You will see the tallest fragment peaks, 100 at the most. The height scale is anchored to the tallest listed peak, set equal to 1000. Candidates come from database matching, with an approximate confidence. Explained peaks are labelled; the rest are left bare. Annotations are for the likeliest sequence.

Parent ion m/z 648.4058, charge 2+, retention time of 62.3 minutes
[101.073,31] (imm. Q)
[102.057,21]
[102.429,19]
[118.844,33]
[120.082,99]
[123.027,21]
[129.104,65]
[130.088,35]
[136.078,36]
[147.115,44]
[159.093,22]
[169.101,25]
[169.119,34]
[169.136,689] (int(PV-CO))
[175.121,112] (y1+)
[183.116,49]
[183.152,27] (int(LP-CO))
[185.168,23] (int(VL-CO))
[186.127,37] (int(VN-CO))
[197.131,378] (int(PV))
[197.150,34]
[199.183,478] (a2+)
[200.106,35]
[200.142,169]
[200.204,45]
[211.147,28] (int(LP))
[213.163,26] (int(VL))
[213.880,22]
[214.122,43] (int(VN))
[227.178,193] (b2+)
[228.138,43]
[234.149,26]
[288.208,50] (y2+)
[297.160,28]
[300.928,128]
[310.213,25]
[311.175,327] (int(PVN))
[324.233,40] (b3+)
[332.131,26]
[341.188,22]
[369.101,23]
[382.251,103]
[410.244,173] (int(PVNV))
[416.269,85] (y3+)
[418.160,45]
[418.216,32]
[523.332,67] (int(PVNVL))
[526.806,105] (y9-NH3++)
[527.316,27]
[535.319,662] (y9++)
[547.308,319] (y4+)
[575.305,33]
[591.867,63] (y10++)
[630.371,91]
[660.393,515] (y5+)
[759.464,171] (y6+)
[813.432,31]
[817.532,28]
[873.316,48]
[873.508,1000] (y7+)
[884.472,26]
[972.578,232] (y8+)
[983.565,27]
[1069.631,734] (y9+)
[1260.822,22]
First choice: ILPVNVLMQLR (secure, 99%)
Chemical formula: C59H106N16O14S; Precursor error: +13.5 ppm; Matched intensity: 80%; Cleavages seen: 10 of 10; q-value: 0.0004; Precursor neutral mass: 1294.797 Da

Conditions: Conditions of this sample: material: bacterial cells; medium: meat simulation medium; time: exponential growth phase. Proteins were proteolysed with trypsin. Note that the data were acquired on Q Exactive HF-X with HCD fragmentation.